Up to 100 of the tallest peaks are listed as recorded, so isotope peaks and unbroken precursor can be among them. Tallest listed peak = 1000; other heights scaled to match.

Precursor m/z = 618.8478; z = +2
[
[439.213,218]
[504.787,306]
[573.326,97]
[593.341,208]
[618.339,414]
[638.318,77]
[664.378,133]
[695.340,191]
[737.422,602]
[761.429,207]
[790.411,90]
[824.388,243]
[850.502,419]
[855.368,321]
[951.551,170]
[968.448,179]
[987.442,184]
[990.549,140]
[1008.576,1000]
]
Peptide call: DIGTLGIKYEK
Confidence: high
Molecular formula: C56H93N13O18 | Error: +4.0 ppm | Explained intensity: 55% | Cleavages seen: 5 of 10 | Observed mass: 1235.681 Da
Matched peaks:
m/z 1008.576: y9
m/z 737.422: y6
m/z 850.502: y7
m/z 504.787: y9(2+)
m/z 439.213: y3
m/z 951.551: y8
m/z 990.549: y9-H2O
Likely also present: VAVIC(+57.02)GYGDVGK/2 at m/z 619.32, with y6 638.318, y7 695.340, y8 855.368, y9 968.448

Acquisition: Taxonomy: Arabidopsis thaliana. Conditions of this sample: material: rosette leaf, StrepTactin affinity eluate. Digested with trypsin. The mass spectrometer used for acquisition was Q Exactive.